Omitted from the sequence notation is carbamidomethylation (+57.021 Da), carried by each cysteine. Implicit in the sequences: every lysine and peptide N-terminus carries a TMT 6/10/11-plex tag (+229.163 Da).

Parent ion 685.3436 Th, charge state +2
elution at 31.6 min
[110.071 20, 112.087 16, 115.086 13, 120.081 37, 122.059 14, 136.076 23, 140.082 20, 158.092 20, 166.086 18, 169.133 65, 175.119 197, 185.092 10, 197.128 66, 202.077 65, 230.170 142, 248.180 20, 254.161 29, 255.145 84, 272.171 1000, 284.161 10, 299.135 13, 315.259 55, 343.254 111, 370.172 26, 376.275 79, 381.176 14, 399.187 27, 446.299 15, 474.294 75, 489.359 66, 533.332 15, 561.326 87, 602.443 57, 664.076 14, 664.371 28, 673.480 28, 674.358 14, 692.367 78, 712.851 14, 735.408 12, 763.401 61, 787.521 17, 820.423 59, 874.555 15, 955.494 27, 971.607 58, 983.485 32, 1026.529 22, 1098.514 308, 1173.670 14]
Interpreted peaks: 175.119 [y1] | 272.171 [y2] | 343.254 [b1] | 474.294 [b2] | 561.326 [b3] | 692.367 [b4] | 763.401 [b5] | 820.423 [b6] | 983.485 [b7] | 1098.514 [b8] | 158.092 [y1-NH3] | 254.161 [y2-H2O] | 255.145 [y2-NH3] | 370.172 [y3-NH3] | 674.358 [b4-H2O] | 315.259 [a1] | 446.299 [a2] | 533.332 [a3] | 664.371 [a4] | 735.408 [a5] | 955.494 [a7] | 112.087 [Imm-R-NH3] | 136.076 [Imm-Y] | 230.170 [intact tag]
Rank 1: LMSMAGYDPR - 99%
Mods: only the fixed ones; Elemental formula: C56[13C]4H97N14[15N]O17S2; Theoretical neutral mass: 1368.6733 Da; Precursor mass error: -0.5 ppm; Share of listed intensity explained: 76%; Cleavages seen: 9 of 9; Observed mass: 1368.673 Da

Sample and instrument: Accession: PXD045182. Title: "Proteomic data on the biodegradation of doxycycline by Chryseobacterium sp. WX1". Organism: Chryseobacterium sp. P567. A doxycycline-degrading bacterium, Chryseobacterium sp. WX1, was studied to understand the molecular basis of doxycycline degradation. Cells were grown in triplicate in degradation medium with or without doxycycline (50 mg/L) for 24 h, and proteomes were compared by TMT-labelled quantitative proteomics, with the pooled TMT sample fractionated into 14 runs. Sample conditions: strain: WX1; material: cells; time: 24 h; medium: doxycycline degradation medium. Peptides were generated by digestion with trypsin. Measured on Orbitrap Exploris 480 (HCD).